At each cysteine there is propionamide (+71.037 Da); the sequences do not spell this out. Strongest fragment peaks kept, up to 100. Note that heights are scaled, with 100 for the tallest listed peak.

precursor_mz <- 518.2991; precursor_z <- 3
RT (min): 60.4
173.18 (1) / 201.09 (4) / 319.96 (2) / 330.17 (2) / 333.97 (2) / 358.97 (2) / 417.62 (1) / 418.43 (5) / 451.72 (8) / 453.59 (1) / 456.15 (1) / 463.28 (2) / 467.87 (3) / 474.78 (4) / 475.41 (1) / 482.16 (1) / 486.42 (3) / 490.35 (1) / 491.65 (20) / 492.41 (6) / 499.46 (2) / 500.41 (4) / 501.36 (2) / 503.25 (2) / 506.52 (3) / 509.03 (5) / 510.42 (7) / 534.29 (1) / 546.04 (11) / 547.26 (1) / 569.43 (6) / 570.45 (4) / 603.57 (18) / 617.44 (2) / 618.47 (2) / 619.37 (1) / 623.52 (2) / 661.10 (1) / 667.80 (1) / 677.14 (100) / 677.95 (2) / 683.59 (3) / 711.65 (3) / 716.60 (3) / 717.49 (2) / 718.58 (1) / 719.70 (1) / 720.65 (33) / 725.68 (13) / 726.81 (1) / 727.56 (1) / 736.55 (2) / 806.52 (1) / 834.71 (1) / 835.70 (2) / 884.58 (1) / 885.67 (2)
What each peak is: 486.42 y4 | 623.52 y5 +H | 835.70 y7 +VL | 418.43 y7(2+) | 510.42 y9(2+) +AI | 546.04 y10(2+) +A | 603.57 y11(2+) +D | 677.14 y12(2+) +F | 451.72 y12(3+) | 720.65 y13(2+) +S | 201.09 b2 +LS | 711.65 y13-18(2+)
Best hit: LSFDAAIVLHPTLR
How sure: very strong
PTMs: none
Chemical formula: C72H117N19O19
Calculated mass: 1551.8773 Da
Precursor mass error: -1.2 ppm
Bonds covered: 8 of 13
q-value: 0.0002
Stretches of unproven order: A6-I7, V8-L9, P11-R14

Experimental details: The sample: run type: fraction series; organism: Methanosaeta and Candidatus Velamenicoccus archaeovorus (enrichment culture); material: cells; medium: methanogenic medium with limonene as carbon source; extract: 10 000 S pellet (10kS cells); fraction: gel slice 04. Proteolysis was carried out with trypsin. Fragmentation was carried out by CID, with LTQ Orbitrap Velos as the instrument. MS2 resolution: low (0.5 m/z tolerance).